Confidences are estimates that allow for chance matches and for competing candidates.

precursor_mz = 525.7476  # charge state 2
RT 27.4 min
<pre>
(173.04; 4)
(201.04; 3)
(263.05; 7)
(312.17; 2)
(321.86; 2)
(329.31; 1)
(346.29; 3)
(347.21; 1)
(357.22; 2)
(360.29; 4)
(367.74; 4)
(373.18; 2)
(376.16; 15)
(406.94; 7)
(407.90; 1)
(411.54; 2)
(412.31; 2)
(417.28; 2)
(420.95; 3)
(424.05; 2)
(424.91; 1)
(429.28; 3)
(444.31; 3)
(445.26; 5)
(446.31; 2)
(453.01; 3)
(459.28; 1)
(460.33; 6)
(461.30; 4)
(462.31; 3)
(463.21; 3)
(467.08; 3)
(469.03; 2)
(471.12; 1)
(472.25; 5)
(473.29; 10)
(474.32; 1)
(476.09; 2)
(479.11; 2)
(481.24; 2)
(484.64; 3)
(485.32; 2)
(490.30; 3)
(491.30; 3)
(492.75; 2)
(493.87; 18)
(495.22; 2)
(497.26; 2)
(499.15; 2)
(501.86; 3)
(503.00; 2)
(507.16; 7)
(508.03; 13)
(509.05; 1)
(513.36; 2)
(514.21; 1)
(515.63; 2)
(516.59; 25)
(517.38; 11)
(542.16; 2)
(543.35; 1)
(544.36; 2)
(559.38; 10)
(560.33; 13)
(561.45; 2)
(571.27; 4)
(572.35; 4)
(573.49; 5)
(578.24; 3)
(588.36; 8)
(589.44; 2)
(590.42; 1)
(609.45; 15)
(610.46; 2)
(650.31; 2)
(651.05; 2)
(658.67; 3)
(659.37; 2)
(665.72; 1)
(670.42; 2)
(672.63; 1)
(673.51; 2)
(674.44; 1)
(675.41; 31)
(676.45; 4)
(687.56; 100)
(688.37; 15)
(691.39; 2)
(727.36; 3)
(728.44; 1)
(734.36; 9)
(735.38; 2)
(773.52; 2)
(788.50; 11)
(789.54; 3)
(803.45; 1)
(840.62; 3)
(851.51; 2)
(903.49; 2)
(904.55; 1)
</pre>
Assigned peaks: 263.05 [b2]; 360.29 [y3]; 376.16 [b3]; 445.26 [b4-18]; 446.31 [b4-18 isotope]; 463.21 [b4]; 473.29 [y4]; 474.32 [y4 isotope]; 516.59 [p-18^2]; 560.33 [b5-18]; 561.45 [b5-18 isotope]; 578.24 [b5]; 588.36 [y5]; 589.44 [y5 isotope]; 675.41 [y6]; 676.45 [y6 isotope]; 691.39 [b6]; 788.50 [y7]; 789.54 [y7 isotope]
Candidates: {"M(ox)DLSDINAR": "99%"}
Calculated monoisotopic mass: 1049.4812 Da
Precursor mass error: -0.5 ppm
Explained intensity: 29%
Cleavages seen: 5 of 8
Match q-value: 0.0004

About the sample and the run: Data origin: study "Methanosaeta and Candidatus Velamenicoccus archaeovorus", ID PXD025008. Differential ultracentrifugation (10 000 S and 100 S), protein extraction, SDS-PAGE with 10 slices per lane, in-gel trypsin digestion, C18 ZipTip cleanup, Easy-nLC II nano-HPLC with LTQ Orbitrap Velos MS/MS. Experimental condition: run type: fraction series; organism: Methanosaeta and Candidatus Velamenicoccus archaeovorus (enrichment culture); material: cells; medium: methanogenic medium with limonene as carbon source; extract: 10 000 S pellet (10kS cells); fraction: gel slice 01. Peptides were produced with trypsin as the protease. Mass spectrometer LTQ Orbitrap Velos, fragmentation CID. Fragments were measured at unit resolution, so match them within 0.5 m/z.